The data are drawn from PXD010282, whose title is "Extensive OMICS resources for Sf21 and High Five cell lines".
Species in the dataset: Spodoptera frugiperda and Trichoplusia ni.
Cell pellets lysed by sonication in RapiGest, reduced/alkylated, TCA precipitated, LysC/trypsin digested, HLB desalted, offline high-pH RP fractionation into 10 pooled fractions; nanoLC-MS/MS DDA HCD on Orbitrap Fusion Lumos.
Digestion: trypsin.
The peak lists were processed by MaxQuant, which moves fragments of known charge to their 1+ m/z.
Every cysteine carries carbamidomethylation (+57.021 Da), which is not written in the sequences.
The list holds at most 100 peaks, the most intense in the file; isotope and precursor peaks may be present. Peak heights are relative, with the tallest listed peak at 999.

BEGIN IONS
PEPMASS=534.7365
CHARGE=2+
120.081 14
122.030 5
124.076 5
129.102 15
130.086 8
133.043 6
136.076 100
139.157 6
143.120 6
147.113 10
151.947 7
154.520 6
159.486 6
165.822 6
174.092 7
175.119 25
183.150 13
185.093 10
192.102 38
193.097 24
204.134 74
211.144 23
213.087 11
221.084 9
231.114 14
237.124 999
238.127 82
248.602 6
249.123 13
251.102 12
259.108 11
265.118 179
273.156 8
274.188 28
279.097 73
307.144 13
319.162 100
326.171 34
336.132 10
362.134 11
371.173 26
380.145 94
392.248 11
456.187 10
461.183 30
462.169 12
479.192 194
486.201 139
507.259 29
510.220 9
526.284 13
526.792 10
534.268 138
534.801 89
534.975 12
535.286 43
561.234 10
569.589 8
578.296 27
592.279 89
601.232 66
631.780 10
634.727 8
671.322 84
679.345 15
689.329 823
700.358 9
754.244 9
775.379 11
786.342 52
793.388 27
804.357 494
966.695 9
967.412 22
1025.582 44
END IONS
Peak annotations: 147.113: y1 | 204.134: y2 | 319.162: y3 | 479.192: y4 | 592.279: y5 | 689.329: y6 | 804.357: y7 | 967.412: y8 | 265.118: b2 | 380.145: b3 | 129.102: y1-H2O | 130.086: y1-NH3 | 461.183: y4-H2O | 462.169: y4-NH3 | 786.342: y7-H2O | 362.134: b3-H2O | 237.124: a2 | 183.150: internal PL-CO | 185.093: internal DP-CO | 211.144: internal PL | 213.087: internal DP | 251.102: internal YD-CO | 279.097: internal YD | 326.171: internal DPL | 371.173: internal PLC | 486.201: internal DPLC | 133.043: immonium C(cam) | 136.076: immonium Y | 238.127: a2 isotope
Call: TYDPLCN[Deamidated]GK (confidence 99%)
Mods: deamidation on N7; Calculated monoisotopic mass: 1067.4594 Da; Intensity explained: 79%; Backbone bonds with an ion: 8 of 8; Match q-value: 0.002; Order not fixed by the main ion series: none